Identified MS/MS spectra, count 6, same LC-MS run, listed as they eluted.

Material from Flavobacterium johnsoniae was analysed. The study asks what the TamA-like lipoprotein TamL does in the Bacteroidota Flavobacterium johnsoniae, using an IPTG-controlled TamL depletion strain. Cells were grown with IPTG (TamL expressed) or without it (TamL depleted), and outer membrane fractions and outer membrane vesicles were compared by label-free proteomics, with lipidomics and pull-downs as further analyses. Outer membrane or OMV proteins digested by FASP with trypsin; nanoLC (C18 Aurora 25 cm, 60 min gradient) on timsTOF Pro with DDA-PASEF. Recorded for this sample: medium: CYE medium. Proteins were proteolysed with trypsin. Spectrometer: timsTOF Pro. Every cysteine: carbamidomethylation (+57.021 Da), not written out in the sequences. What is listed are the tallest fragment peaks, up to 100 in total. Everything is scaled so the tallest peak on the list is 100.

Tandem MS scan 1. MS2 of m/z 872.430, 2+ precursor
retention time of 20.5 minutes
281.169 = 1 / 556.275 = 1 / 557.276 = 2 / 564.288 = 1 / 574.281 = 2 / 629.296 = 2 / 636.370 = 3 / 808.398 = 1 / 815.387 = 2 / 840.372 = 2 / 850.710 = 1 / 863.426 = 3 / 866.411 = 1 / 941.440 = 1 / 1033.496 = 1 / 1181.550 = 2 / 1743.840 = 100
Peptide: AGTGLSSHEVNQPGAYR (good, 90%)
Ions assigned: 556.275 -> b7-H2O, 574.281 -> b7, 629.296 -> y11^2, 808.398 -> y15^2, 840.372 -> b9, 863.426 -> precursor-H2O^2, 1033.496 -> y9, 1181.550 -> b12, 1743.840 -> precursor

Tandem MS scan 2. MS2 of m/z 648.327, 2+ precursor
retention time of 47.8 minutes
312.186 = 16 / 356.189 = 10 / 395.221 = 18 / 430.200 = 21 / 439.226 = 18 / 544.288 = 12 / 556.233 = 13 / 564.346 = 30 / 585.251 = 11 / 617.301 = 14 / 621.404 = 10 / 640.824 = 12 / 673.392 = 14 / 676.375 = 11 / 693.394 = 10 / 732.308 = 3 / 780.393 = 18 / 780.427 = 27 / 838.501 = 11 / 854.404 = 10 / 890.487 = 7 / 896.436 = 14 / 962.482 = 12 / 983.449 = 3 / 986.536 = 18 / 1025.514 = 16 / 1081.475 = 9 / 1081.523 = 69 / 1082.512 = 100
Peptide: TIGEDSELIYR (good, 90%)
Ions assigned: 439.226 -> y7-H2O^2, 585.251 -> b6-H2O, 676.375 -> y5-NH3, 693.394 -> y5, 732.308 -> b7, 780.427 -> y6, 1081.523 -> y9

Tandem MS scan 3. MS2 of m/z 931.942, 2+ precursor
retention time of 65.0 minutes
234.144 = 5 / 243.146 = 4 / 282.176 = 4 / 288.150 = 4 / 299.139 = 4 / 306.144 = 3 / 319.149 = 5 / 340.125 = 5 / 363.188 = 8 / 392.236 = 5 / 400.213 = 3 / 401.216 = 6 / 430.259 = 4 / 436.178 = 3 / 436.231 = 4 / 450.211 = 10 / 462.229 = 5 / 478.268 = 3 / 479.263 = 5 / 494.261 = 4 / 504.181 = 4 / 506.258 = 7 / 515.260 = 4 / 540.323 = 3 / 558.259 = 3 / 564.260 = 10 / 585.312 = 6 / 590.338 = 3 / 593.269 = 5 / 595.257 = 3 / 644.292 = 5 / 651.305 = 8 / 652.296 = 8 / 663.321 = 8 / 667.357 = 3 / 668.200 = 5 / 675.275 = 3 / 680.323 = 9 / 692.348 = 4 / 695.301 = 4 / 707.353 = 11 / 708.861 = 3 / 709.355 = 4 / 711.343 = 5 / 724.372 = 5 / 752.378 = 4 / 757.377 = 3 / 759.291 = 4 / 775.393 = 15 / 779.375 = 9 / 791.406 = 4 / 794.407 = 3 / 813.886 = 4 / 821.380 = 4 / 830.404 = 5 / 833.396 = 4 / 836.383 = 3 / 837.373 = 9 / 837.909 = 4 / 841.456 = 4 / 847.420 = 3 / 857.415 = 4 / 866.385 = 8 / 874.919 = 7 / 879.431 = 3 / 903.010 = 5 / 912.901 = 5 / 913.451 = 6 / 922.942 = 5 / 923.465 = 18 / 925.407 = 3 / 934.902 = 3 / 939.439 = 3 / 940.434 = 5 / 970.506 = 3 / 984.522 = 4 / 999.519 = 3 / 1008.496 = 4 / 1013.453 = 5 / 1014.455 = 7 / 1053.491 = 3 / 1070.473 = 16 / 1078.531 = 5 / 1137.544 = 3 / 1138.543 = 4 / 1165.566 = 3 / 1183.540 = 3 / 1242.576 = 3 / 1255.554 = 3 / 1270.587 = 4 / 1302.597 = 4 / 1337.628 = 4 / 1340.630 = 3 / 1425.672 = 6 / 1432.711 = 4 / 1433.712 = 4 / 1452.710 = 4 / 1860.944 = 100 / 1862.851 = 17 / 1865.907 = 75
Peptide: GFTLSSSIGFNTSNSESK (firm, 99%)
Ions assigned: 234.144 -> y2, 306.144 -> b3, 363.188 -> y3, 401.216 -> b4-H2O, 478.268 -> a5, 506.258 -> b5, 564.260 -> y5, 680.323 -> b7, 775.393 -> b8-H2O, 779.375 -> y15^2, 821.380 -> y16-NH3^2, 866.385 -> y8, 922.942 -> precursor-H2O^2, 1013.453 -> y9, 1070.473 -> y10, 1270.587 -> y12

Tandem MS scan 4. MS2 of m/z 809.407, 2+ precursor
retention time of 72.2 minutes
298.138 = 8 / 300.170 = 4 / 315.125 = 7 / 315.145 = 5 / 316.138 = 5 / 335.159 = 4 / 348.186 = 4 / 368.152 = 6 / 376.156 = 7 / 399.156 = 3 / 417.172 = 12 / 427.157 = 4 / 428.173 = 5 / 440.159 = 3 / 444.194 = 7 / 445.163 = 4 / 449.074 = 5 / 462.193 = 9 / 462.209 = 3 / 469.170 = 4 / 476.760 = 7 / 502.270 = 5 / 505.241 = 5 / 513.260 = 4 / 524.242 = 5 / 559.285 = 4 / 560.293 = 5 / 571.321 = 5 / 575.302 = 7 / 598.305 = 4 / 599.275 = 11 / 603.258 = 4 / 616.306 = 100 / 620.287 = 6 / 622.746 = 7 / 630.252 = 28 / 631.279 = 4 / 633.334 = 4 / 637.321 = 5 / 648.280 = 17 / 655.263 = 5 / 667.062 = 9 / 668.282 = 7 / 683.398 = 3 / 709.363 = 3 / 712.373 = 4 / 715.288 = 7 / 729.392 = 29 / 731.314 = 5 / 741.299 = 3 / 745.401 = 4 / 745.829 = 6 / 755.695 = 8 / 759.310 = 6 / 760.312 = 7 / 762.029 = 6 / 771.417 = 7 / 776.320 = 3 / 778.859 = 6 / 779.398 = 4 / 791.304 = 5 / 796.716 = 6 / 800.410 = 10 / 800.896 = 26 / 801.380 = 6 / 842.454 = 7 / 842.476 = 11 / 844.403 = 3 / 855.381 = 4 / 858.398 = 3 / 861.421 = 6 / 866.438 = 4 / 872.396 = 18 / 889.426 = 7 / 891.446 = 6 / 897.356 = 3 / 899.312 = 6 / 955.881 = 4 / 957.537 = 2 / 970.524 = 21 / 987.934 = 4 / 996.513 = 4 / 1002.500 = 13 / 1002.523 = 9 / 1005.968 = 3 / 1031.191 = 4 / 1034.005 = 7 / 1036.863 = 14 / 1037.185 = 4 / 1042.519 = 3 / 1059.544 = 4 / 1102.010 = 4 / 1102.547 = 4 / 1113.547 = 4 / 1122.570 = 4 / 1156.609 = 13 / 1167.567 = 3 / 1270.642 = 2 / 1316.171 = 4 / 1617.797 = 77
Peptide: QGEFWQLIGPNGSGK (firm, 99%)
Ions assigned: 315.125 -> b3, 315.145 -> internal WQ, 348.186 -> y4, 444.194 -> b4-H2O, 445.163 -> b4-NH3, 462.193 -> b4, 476.760 -> y10-H2O^2, 559.285 -> y6, 575.302 -> internal FWQL, 598.305 -> y7-H2O, 599.275 -> y7-NH3, 616.306 -> y7, 620.287 -> a5, 648.280 -> b5, 712.373 -> y8-NH3, 729.392 -> y8, 759.310 -> b6-NH3, 800.410 -> precursor-H2O^2, 800.896 -> precursor-NH3^2, 842.476 -> y9, 861.421 -> a7, 872.396 -> b7-NH3, 889.426 -> b7, 970.524 -> y10, 1002.500 -> b8, 1042.519 -> b9-NH3, 1059.544 -> b9, 1156.609 -> y11, 1270.642 -> b11, 1617.797 -> precursor

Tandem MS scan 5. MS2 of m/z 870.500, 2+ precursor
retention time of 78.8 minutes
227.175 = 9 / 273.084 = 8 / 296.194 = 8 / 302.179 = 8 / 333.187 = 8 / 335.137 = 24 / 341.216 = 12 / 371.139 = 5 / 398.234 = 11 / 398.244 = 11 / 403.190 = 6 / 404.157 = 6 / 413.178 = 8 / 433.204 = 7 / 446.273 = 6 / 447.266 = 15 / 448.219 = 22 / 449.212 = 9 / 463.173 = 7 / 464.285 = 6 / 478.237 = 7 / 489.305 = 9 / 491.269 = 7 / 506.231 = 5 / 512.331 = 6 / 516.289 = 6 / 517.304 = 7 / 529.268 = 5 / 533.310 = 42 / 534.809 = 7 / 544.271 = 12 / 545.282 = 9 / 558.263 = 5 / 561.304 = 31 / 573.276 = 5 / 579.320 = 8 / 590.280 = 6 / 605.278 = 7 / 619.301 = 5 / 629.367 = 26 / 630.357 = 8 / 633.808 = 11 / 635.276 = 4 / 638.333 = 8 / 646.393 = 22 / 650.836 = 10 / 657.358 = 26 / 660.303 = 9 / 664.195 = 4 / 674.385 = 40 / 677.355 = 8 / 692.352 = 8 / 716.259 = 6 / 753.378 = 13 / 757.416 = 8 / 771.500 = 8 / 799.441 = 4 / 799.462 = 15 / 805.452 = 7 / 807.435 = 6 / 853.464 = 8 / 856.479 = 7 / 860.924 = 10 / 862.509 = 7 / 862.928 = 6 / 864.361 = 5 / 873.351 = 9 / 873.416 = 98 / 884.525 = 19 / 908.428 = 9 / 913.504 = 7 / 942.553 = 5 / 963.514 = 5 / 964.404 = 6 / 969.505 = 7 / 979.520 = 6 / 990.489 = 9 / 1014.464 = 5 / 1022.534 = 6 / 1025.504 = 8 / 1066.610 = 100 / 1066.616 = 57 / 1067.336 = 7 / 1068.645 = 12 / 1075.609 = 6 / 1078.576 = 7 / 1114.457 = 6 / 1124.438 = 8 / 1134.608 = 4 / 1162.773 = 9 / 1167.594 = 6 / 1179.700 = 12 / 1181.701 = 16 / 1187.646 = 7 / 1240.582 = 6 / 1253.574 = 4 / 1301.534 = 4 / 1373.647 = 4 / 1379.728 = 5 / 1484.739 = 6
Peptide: IINGYIPIGPVDLDLK (good, 90%)
Ions assigned: 227.175 -> b2, 335.137 -> internal NGY, 341.216 -> b3, 398.244 -> b4, 448.219 -> internal INGY, 464.285 -> internal PIGPV, 533.310 -> a5, 544.271 -> b5-NH3, 561.304 -> b5, 646.393 -> a6, 657.358 -> b6-NH3, 674.385 -> b6, 757.416 -> y14^2, 799.462 -> y7, 805.452 -> y15-NH3^2, 856.479 -> y8, 884.525 -> b8, 1066.616 -> y10, 1179.700 -> y11

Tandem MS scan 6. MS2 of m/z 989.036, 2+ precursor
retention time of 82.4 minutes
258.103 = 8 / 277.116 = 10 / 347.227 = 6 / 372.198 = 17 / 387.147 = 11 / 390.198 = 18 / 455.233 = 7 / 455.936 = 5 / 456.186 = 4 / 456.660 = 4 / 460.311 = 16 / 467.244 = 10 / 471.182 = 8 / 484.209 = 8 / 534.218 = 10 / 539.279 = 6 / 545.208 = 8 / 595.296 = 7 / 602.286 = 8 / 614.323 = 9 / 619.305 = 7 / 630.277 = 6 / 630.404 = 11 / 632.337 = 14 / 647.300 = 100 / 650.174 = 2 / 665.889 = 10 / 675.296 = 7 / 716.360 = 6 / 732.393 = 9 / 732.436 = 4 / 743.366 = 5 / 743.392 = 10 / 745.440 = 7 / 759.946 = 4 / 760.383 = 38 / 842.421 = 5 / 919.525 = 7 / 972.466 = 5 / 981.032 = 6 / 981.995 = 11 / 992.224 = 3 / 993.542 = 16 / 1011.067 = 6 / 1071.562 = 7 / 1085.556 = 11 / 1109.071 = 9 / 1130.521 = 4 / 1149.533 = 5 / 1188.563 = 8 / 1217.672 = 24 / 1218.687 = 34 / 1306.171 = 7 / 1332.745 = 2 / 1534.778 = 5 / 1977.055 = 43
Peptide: LFEQEIPEVFDGLITVK (good, 90%)
Ions assigned: 277.116 -> internal FE, 347.227 -> y3, 387.147 -> internal EQE, 390.198 -> b3, 460.311 -> y4, 534.218 -> internal FEQE, 619.305 -> a5, 630.277 -> b5-NH3, 647.300 -> b5, 665.889 -> y12^2, 732.393 -> a6, 743.366 -> b6-NH3, 745.440 -> y7, 760.383 -> b6, 1085.556 -> b9, 1217.672 -> y11, 1977.055 -> precursor